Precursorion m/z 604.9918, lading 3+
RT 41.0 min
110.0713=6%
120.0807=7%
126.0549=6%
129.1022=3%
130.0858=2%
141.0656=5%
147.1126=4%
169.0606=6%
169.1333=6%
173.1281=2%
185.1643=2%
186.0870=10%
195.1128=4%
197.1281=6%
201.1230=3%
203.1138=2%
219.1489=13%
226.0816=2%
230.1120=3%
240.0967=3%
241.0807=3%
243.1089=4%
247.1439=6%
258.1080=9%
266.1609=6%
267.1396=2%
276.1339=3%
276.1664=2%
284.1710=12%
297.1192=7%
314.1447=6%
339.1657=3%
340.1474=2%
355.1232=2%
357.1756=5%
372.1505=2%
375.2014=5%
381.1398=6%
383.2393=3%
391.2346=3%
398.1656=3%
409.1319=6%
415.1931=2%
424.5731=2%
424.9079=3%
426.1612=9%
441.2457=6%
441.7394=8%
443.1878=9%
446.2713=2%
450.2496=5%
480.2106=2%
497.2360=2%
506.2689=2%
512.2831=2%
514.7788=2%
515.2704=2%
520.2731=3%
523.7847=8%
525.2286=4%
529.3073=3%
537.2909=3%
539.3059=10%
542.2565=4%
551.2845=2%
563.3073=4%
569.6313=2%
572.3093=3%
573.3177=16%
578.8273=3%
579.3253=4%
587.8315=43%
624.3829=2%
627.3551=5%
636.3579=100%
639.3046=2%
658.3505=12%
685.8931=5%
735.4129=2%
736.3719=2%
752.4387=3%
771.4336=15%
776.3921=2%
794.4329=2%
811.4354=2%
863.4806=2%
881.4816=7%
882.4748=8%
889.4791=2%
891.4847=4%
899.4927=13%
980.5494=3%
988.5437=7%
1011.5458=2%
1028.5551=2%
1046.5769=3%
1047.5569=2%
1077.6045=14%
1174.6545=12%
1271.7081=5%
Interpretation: ANQEVPPPVEQQLVHK
Estimated probability: 99%
Alternative assignments: -
Mods: none | Calculated mass: 1811.9530 Da | Precursor error: +0.3 ppm | Explained intensity: 61% | Taxon: Homo sapiens
Peak identities:
immonium H 110.0713
y1-H2O+ 129.1022
y1-NH3+ 130.0858
y1+ 147.1126
b2-NH3+ 169.0606
int. VP-CO 169.1333
b2+ 186.0870
int. PP 195.1128
int. VP 197.1281
int. QE-CO 230.1120
int. QE-H2O 240.0967
int. NQ 243.1089
int. QE 258.1080
y2-H2O+ 266.1609
y2+ 284.1710
b3-NH3+ 297.1192
b3+ 314.1447
int. QEV-H2O 339.1657
int. QEV 357.1756
int. NQE 372.1505
y3+ 383.2393
int. VPPP 391.2346
a4+ 415.1931
b4-NH3+ 426.1612
y7++ 441.2457
b4+ 443.1878
int. PPPVE 520.2731
b5-NH3+ 525.2286
y9++ 539.3059
b5+ 542.2565
int. PPVEQ 551.2845
y10-H2O++ 578.8273
y10-H2O++ M+1 579.3253
y10++ 587.8315
y5+ 624.3829
y11-H2O++ 627.3551
y11++ 636.3579
b6+ 639.3046
y12++ 685.8931
y6-NH3+ 735.4129
y6+ 752.4387
y7+ 881.4816
y8+ 980.5494
y9+ 1077.6045
y10+ 1174.6545
y11+ 1271.7081

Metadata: The sample was sourced from Homo sapiens. The method of fragmentation was HCD.